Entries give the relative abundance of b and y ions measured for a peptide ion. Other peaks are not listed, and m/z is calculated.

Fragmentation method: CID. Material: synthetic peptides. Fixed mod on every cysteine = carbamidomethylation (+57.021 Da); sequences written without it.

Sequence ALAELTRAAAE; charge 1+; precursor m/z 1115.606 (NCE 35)
385.2082[500] <b4>; 498.2922[700] <b5>; 517.2729[800] <y5>; 599.3399[700] <b6>; 618.3206[700] <y6>; 731.4046[9399] <y7>;
755.4410[7798] <b7>; 826.4781[1500] <b8>; 860.4472[900] <y8>; 897.5153[3401] <b9>; 931.4843[1400] <y9>; 968.5524[10000] <b10>;
1044.5684[700] <y10>

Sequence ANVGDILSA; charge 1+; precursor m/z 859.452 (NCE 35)
457.2041[625] <b5>; 570.2882[3750] <b6>; 575.3035[500] <y6>; 674.3719[1750] <y7>; 683.3723[10000] <b7>; 770.4043[5752] <b8>;
788.4149[125] <y8>

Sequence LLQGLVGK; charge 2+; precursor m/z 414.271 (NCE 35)
204.1343[500] <y2>; 227.1754[3201] <b2>; 301.1870[700] <y6^2+>; 303.2027[400] <y3>; 355.2340[1000] <b3>; 357.7291[400] <y7^2+>;
473.3082[3000] <y5>; 525.3395[200] <b5>; 601.3668[10000] <y6>; 624.4079[400] <b6>; 714.4509[600] <y7>

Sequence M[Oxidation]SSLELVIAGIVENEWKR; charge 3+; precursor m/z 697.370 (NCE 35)
235.0747[900] <b2>; 322.1067[200] <b3>; 366.6930[100] <y5^2+>; 489.2932[200] <y3>; 537.2905[200] <y8^2+>; 564.2334[200] <b5>;
565.8013[700] <y9^2+>; 601.3198[1300] <y10^2+>; 618.3358[200] <y4>; 657.8619[3101] <y11^2+>; 707.3961[1400] <y12^2+>; 732.3787[200] <y5>;
763.9381[4800] <y13^2+>; 776.3859[200] <b7>; 828.4594[7700] <y14^2+>; 861.4213[300] <y6>; 885.0015[6899] <y15^2+>; 889.4699[200] <b8>;
928.5175[10000] <y16^2+>; 960.5070[400] <b9>; 972.0334[2900] <y17^2+>; 1130.6125[200] <b11>; 1201.6324[100] <y10>

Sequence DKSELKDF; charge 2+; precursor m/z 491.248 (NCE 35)
166.0863[3401] <y1>; 230.6055[200] <b4^2+>; 244.1292[1600] <b2>; 261.6497[100] <y4^2+>; 281.1132[2200] <y2>; 326.1711[1100] <y5^2+>;
331.1612[1000] <b3>; 351.1951[800] <b6^2+>; 369.6871[400] <y6^2+>; 409.2082[9399] <y3>; 433.7346[9600] <y7^2+>; 460.2038[2800] <b4>;
522.2922[3401] <y4>; 573.2878[5400] <b5>; 651.3348[2000] <y5>; 701.3828[3701] <b6>; 738.3668[10000] <y6>; 816.4098[1899] <b7>

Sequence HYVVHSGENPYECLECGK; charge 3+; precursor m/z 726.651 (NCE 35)
247.1074[100] <y4^2+>; 301.1295[2100] <b2>; 318.6663[500] <b5^2+>; 362.1823[800] <b6^2+>; 364.1649[1899] <y3>; 390.6930[1000] <b7^2+>;
400.1979[700] <b3>; 455.2143[2100] <b8^2+>; 493.2075[1500] <y4>; 499.2664[1300] <b4>; 512.2358[10000] <b9^2+>; 529.7177[200] <y8^2+>;
560.7621[3201] <b10^2+>; 578.2441[9102] <y9^2+>; 606.2916[1300] <y5>; 635.2656[1801] <y10^2+>; 636.3253[2900] <b5>; 642.2938[3000] <b11^2+>;
699.7869[500] <y11^2+>; 706.8151[3601] <b12^2+>; 766.3222[4500] <y6>; 771.8136[1801] <y13^2+>; 780.3787[300] <b7>; 786.8304[1600] <b13^2+>;
840.3431[1899] <y14^2+>; 843.3725[2100] <b14^2+>; 889.8773[1500] <y15^2+>; 895.3648[6001] <y7>; 907.8938[4399] <b15^2+>; 909.4213[1700] <b8>;
939.4114[6802] <y16^2+>; 987.9091[2000] <b16^2+>; 1016.4198[700] <b17^2+>; 1020.9431[7500] <y17^2+>; 1023.4643[4399] <b9>; 1058.4281[2300] <y8>;
1155.4810[9399] <y9>; 1269.5238[1500] <y10>; 1283.5803[300] <b11>; 1398.5664[200] <y11>; 1455.5879[400] <y12>; 1542.6199[500] <y13>

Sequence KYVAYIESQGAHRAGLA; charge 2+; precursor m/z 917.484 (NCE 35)
391.2340[400] <b3>; 462.2711[600] <b4>; 487.2987[1700] <y5>; 624.3576[2500] <y6>; 625.3344[2000] <b5>; 674.3383[200] <b12^2+>;
686.8521[400] <y13^2+>; 695.3947[1000] <y7>; 722.3706[1000] <y14^2+>; 738.4185[1899] <b6>; 752.4162[7002] <y8>; 771.9048[1300] <y15^2+>;
787.9073[1200] <b14^2+>; 816.4181[2800] <b15^2+>; 853.4365[3101] <y16^2+>; 867.4611[1600] <b7>; 872.9601[10000] <b16^2+>; 880.4748[1200] <y9>;
954.4931[500] <b8>; 967.5068[3701] <y10>; 1082.5516[1000] <b9>; 1096.5494[4399] <y11>; 1139.5731[400] <b10>; 1209.6334[3101] <y12>;
1210.6102[3601] <b11>; 1347.6692[1500] <b12>; 1372.6968[2100] <y13>; 1443.7339[1400] <y14>; 1542.8024[400] <y15>

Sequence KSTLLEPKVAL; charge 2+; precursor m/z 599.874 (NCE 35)
203.1390[938] <y2>; 216.1343[625] <b2>; 302.2074[625] <y3>; 385.2445[312] <y7^2+>; 430.2660[1562] <b4>; 449.2738[938] <b8^2+>;
498.8080[8750] <b9^2+>; 527.3552[9375] <y5>; 534.3266[6250] <b10^2+>; 535.8264[312] <y10^2+>; 543.3501[8438] <b5>; 656.3978[2812] <y6>;
672.3926[10000] <b6>; 769.4454[3438] <b7>; 882.5659[1250] <y8>; 897.5404[5625] <b8>; 983.6136[1875] <y9>; 996.6088[1875] <b9>;
1067.6459[625] <b10>; 1070.6456[3438] <y10>

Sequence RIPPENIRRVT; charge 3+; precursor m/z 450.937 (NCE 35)
184.1263[870] <b3^2+>; 219.1339[435] <y2>; 270.1924[3479] <b2>; 297.1739[435] <b5^2+>; 322.7137[435] <y5^2+>; 367.2452[1740] <b3>;
375.2350[870] <y3>; 379.7352[10000] <y6^2+>; 410.7374[1305] <b7^2+>; 444.2565[4348] <y7^2+>; 488.7880[435] <b8^2+>; 492.7829[435] <y8^2+>;
541.3093[9131] <y9^2+>; 566.8385[1305] <b9^2+>; 593.3406[7393] <b5>; 597.8513[3479] <y10^2+>; 616.3727[2174] <b10^2+>; 707.3835[870] <b6>